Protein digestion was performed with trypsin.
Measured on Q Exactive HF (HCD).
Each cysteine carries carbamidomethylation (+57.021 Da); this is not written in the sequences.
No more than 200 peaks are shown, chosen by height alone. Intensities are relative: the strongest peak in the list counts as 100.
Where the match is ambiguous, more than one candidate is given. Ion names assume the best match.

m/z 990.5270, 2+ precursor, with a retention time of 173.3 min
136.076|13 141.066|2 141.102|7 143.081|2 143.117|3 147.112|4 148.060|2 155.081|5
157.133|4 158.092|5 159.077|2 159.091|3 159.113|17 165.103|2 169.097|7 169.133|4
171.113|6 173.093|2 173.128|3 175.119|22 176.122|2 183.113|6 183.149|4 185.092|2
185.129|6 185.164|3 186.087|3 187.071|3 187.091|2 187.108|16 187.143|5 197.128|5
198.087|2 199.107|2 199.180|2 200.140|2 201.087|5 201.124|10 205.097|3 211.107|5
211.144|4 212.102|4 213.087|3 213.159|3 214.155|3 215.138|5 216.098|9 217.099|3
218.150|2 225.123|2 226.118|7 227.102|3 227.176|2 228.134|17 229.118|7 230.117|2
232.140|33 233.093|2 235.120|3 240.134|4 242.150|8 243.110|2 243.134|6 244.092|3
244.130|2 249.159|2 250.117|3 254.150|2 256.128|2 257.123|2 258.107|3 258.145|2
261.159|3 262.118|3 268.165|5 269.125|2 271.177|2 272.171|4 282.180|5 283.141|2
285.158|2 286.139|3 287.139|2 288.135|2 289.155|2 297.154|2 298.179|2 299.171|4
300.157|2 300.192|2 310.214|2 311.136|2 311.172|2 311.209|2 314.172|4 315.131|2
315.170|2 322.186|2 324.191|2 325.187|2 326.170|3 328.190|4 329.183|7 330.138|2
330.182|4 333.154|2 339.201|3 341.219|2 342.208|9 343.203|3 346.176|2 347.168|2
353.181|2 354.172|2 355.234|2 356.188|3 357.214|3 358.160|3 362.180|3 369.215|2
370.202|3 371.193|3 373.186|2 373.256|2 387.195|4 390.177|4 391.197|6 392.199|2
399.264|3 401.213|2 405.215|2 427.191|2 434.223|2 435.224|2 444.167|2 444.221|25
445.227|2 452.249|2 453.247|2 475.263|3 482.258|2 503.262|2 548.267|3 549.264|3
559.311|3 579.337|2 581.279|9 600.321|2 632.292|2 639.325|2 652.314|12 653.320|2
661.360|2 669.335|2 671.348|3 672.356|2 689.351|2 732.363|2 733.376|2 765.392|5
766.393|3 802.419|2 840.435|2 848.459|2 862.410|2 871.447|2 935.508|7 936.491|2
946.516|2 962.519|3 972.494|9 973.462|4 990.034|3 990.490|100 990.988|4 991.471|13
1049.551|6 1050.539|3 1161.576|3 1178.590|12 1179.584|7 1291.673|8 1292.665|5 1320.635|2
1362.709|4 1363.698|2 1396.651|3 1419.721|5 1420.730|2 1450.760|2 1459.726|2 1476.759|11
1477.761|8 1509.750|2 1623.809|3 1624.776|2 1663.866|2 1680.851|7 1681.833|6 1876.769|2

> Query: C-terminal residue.
R, that is, arginine.

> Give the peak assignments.
143.117 [int(IG-CO)], 157.133 [int(AI-CO)], 158.092 [y1-NH3], 159.113 [a2], 169.097 [b2-H2O], 171.113 [int(IG)], 175.119 [y1], 176.122 [y1 isotope], 185.092 [int(PD-CO)], 185.129 [int(AI)], 185.164 [int(VI-CO)], 186.087 [int(GGA)], 187.108 [b2], 199.180 [int(LI-CO)], 205.097 [int(GF)], 213.087 [int(PD)], 213.159 [int(VI)], 215.138 [int(IE-CO)], 216.098 [int(EN-CO)], 217.099 [int(EN-CO) isotope], 225.123 [int(IE-H2O)], 227.176 [int(LI)], 232.140 [y2], 235.120 [int(HP)], 242.150 [int(GAI)], 243.134 [int(IE)], 244.092 [int(EN)], 262.118 [int(GFG)], 282.180 [b3-H2O], 299.171 [int(GGAI)], 300.192 [b3], 314.172 [int(AIE)], 322.186 [int(IAH)], 330.138 [y3-NH3], 333.154 [int(FGGA)], 339.201 [b4-H2O], 347.168 [y3], 355.234 [int(GLIA)], 357.214 [b4], 371.193 [int(GAIE)], 427.191 [y4-NH3], 444.221 [y4], 445.227 [y4 isotope], 581.279 [y5], 600.321 [b7-H2O], 652.314 [y6], 653.320 [y6 isotope], 671.348 [b8-H2O], 672.356 [b8-H2O isotope], 689.351 [b8], 765.392 [y7], 766.393 [y7 isotope], 935.508 [y9], 1049.551 [y10], 1161.576 [y11-NH3], 1178.590 [y11], 1179.584 [y11 isotope], 1291.673 [y12], 1292.665 [y12 isotope], 1362.709 [y13], 1419.721 [y14], 1420.730 [y14 isotope], 1459.726 [y15-NH3], 1476.759 [y15], 1477.761 [y15 isotope], 1623.809 [y16], 1680.851 [y17]

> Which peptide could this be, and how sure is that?
SVIGFGGAIENGLIAHPDGR
Estimated confidence: 99%
Lower-ranked matches: none

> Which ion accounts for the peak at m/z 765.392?
For m/z 765.392, the assignment is y7: the last 7 residues (IAHPDGR), charge 1+.

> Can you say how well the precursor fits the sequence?
The theoretical value, m/z 990.5185, yields a relative error of +8.6 ppm.